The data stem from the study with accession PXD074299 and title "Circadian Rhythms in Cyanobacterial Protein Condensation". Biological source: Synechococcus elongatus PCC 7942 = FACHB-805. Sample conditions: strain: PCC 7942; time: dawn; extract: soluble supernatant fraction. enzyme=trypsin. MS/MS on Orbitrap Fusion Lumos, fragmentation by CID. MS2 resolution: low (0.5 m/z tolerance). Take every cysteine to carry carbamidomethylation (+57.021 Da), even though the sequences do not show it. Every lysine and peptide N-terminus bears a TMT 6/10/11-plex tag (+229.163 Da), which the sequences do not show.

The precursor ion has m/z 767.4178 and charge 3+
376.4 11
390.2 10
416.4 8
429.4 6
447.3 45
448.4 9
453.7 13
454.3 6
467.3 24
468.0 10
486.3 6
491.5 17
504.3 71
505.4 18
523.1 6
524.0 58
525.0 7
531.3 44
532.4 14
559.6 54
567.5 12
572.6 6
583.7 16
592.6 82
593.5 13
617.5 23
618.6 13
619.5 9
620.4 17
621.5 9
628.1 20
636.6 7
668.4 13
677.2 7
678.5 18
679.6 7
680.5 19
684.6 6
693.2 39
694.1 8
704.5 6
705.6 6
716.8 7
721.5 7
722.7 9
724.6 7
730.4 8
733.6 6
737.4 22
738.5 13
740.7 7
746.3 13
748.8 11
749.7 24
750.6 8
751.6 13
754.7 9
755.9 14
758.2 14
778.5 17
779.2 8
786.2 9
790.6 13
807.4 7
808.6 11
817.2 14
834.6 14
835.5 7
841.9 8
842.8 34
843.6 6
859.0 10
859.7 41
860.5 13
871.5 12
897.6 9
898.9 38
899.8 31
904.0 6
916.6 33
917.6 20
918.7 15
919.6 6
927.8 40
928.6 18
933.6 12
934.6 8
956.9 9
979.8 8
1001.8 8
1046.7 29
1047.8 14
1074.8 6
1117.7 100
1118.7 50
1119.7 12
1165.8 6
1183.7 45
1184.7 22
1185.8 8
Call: TVAAM(ox)DVLAPGIGEIIGGSQR
ID confidence: 99%
Alternatives: none
PTMs: oxidation on M5; Formula: C96[13C]4H171N26[15N]O32S; Monoisotopic mass: 2299.2409 Da; Precursor mass error: -4.0 ppm; Bond coverage: 13 of 20; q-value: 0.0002; Observed mass: 2299.232 Da; Residues whose order the peaks leave open: T1-A4, M5-D6, P10-G11, S19-R21
Peak labels: b9 (1117.7); y12^2 (592.6); y5 (504.3); b9+i (1118.7); y12 (1183.7); y4 (447.3); y8 (859.7); b17^2 (927.8); b12^2 (693.2); b16^2 (898.9); b15^2 (842.8); y9 (916.6); b8 (1046.7); y6 (617.5); y12+i (1184.7); y13^2 (628.1); y9+i (917.6); y5+i (505.4); b6 (834.6); b8+i (1047.8); b7 (933.6); y3 (390.2); b14^2 (786.2); y4+i (448.4); b7+i (934.6); y7 (730.4); b6+i (835.5); b11^2 (636.6); b13^2 (721.5); y5-H2O (486.3); y12-H2O (1165.8); b4 (572.6); y4-H2O (429.4)